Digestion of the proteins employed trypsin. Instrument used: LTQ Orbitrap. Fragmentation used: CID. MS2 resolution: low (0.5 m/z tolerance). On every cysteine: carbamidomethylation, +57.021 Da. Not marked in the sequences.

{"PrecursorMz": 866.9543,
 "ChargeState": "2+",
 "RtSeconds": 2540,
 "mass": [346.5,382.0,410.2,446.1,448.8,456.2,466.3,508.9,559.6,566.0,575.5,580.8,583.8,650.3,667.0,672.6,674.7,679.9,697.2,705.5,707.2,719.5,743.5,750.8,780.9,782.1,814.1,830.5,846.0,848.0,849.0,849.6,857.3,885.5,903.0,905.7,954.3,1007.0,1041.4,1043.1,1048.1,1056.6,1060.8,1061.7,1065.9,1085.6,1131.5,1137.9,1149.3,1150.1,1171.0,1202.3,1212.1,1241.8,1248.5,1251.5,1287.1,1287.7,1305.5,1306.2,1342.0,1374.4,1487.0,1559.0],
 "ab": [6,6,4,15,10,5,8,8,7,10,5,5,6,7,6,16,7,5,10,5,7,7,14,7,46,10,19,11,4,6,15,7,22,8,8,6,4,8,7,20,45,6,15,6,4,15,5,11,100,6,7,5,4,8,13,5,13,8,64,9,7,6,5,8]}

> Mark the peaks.
y4 446.1, y6 672.6, y7 743.5, y8 830.5, y10 1048.1, y11 1149.3, y11++ 575.5, y12 1248.5, y13 1305.5, y16++ 780.9, b17 1559.0, y11-H2O 1131.5, b5-H2O 410.2, b9-H2O 814.1, b10-H2O 885.5

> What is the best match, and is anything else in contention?
1. DGPSAGVTM[Oxidation]ASALLSLAR (high)

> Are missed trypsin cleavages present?
No.

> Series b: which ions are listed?
b17.

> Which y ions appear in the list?
y4, y6, y7, y8, y10, y11, y12, y13 and y16.

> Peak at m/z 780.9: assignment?
That peak, m/z 780.9, is y16++: the last 16 residues (PSAGVTMASALLSLAR), charge 2+.